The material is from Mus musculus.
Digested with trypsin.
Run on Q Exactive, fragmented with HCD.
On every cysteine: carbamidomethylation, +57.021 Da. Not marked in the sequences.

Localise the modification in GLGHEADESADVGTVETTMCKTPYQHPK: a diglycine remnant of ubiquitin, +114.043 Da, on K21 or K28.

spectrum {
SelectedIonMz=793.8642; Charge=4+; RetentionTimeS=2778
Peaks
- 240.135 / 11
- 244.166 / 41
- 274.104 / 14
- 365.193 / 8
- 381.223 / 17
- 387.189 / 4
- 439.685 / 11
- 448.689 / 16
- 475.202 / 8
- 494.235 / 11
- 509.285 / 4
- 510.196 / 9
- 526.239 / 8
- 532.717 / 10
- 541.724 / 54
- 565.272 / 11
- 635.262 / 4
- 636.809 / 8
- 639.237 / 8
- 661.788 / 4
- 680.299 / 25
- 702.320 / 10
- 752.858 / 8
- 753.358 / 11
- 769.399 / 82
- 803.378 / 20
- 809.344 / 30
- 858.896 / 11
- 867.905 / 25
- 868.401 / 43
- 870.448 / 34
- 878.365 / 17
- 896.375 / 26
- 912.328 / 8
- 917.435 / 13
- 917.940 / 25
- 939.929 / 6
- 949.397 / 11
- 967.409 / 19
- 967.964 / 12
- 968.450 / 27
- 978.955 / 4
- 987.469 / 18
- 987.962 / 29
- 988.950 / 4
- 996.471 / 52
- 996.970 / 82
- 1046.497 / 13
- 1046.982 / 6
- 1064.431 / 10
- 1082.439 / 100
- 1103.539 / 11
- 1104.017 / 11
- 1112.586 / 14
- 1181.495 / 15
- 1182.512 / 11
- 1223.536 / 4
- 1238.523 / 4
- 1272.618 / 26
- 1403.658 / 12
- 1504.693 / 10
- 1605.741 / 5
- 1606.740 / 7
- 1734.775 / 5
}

With the modification on K21 there is a fit to y2 at 244.166, y6 at 769.399 and y7 at 870.448; with it on K28 there is not. The modification is placed on K21, which gives GLGHEADESADVGTVETTMCK[GG]TPYQHPK.

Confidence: confident, 99%
Ion assignments: y2 at 244.166 | y3 at 381.223 | y4 at 509.285 | y6 at 769.399 | y7 at 870.448 | y8 at 1112.586 | y9 at 1272.618 | y9++ at 636.809 | y10 at 1403.658 | y10++ at 702.320 | y11 at 1504.693 | y11++ at 752.858 | y12 at 1605.741 | y12++ at 803.378 | y13 at 1734.775 | y13++ at 867.905 | y14++ at 917.435 | y15++ at 967.964 | y16++ at 996.471 | b4 at 365.193 | b5 at 494.235 | b6 at 565.272 | b7 at 680.299 | b8 at 809.344 | b9 at 896.375 | b9++ at 448.689 | b10 at 967.409 | b11 at 1082.439 | b11++ at 541.724 | b12 at 1181.495 | b13 at 1238.523 | y13-H2O++ at 858.896 | y16-H2O++ at 987.469 | y16-NH3++ at 987.962 | b9-H2O at 878.365 | b9-H2O++ at 439.685 | b10-H2O at 949.397 | b10-H2O++ at 475.202 | b11-H2O at 1064.431 | b11-H2O++ at 532.717 | internal-SAD at 274.104 | internal-GTVE at 387.189 | internal-PYQH at 526.239 | internal-TMCK[GG] at 635.262 | y11++ 13C at 753.358 | y13++ 13C at 868.401 | y14++ 13C at 917.940 | y16++ 13C at 996.970 | y12 13C at 1606.740